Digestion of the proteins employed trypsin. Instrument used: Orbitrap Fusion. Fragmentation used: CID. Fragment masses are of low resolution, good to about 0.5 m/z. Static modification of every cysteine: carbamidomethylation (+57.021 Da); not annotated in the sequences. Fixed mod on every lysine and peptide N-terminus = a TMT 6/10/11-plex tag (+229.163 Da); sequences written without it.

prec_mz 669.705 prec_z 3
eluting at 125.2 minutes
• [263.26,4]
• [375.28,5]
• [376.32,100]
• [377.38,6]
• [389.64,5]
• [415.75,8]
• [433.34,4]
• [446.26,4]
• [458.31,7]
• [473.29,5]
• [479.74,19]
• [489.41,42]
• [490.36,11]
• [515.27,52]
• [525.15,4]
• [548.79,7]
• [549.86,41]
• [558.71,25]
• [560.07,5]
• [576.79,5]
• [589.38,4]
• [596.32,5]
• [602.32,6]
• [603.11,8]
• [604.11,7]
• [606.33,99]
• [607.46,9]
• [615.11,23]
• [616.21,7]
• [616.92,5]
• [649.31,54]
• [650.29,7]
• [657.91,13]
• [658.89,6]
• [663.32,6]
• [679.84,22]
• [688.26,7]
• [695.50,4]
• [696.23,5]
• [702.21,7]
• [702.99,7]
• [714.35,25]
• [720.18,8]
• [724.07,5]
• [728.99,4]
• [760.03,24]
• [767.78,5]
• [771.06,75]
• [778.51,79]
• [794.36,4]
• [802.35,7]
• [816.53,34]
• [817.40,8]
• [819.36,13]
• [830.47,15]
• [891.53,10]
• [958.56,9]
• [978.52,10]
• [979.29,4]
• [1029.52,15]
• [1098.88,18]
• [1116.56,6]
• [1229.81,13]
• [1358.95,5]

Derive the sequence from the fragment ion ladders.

The precursor, m/z 669.705 with charge state 3+, has neutral mass 2006.093 Da.

y fragments, read from the C-terminus, starting with one water and one proton (19.018):
y1 376.32: +357.30 = K(+229.16)
y2 489.41: +113.09 = L/I
y3 649.31: +159.90 = C(+57.02)
y4 778.51: +129.20 = E
y5 891.53: +113.02 = L/I
y6 978.52: +86.99 = S
Delta mass, final y ion to intact peptide (MH+): 1028.58 = a gap (residues unknown)

Stepping through the b ions from the N-terminus, beginning from a proton (1.007):
b2 458.31: +457.30 = perhaps D + L/I, or E + V, or M + P, or N + N, after taking off the terminal +229.16 (order unknown)
b 830.47: +372.16 = possibly W + W
b 958.56: +128.09 = Q
b 1029.52: +70.96 = A
b 1116.56: +87.04 = S
b 1229.81: +113.25 = L/I

So far the sequence reads <gap 457.30><gap 372.16>QASLECLK, with masses in place of the unread parts. Leu and Ile weigh the same, so both are written L.

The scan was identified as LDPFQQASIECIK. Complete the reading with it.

457.30 Da is (tmt)-LD, whose residues add up to 457.274.
372.16 Da is PFQ, whose residues add up to 372.180.
The peptide's calculated mass is 2006.091 Da.

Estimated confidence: 99%
Peak labels: 376.32 y_1, 606.33 b_9-H2O^2, 778.51 y_4, 649.31 y_3, 515.27 b_7^2, 489.41 y_2, 549.86 b_8-H2O^2, 816.53 b_12^2, 558.71 b_8^2, 760.03 b_11^2, 615.11 b_9^2, 679.84 b_10^2, 479.74 b_6^2, 1029.52 b_7, 830.47 b_5, 1229.81 b_9, 490.36 y_2 M+1, 891.53 y_5, 978.52 y_6, 958.56 b_6, 415.75 b_5^2, 650.29 y_3 M+1, 458.31 b_2, 1116.56 b_8, 377.38 y_1 M+1, 446.26 y_5^2, 589.38 y_8^2